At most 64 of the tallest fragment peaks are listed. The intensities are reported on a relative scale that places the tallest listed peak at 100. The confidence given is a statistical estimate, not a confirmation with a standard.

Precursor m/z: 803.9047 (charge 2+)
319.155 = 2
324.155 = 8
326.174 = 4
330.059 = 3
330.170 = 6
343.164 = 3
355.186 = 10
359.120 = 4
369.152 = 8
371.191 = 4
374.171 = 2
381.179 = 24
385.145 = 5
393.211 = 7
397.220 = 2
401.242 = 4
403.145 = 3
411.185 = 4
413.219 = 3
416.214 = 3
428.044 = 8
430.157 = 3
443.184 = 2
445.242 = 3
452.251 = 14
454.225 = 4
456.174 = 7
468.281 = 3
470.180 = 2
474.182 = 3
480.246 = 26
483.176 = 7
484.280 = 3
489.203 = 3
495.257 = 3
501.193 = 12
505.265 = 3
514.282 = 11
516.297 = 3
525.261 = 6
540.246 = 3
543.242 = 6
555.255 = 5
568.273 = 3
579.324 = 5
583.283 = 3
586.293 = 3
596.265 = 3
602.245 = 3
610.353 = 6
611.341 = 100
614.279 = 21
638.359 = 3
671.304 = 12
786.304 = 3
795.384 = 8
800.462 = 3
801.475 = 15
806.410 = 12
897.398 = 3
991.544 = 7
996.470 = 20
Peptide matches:
#1 AADQDLGPEVPPEGVL, probability 90%
Modified residues: none
Mass error: +3.9 ppm
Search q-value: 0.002
Organism: Camelus dromedarius
Order not fixed by the main ion series: A1-D5, P8-E9, P12-L16
Peak assignments:
mz,ion
324.155,internal PPE
326.174,internal PEV
359.120,internal DQD
381.179,internal PPEG
430.157,internal ADQD
480.246,internal PPEGV
483.176,b5-H2O
501.193,b5
514.282,y5
596.265,b6-H2O
611.341,y6
614.279,b6
671.304,b7
795.384,precursor-NH3^2+
897.398,b9
996.470,b10

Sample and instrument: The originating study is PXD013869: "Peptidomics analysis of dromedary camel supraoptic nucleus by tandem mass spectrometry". Sample organism: Camelus dromedarius. Sample details: run type: fraction series; material: supraoptic nucleus; setting: winter; extract: aqueous 2,5-dihydroxybenzoic acid extract, C18 HPLC fraction. No protease digestion was performed before the peptides were measured. The mass spectrometer was impact HD.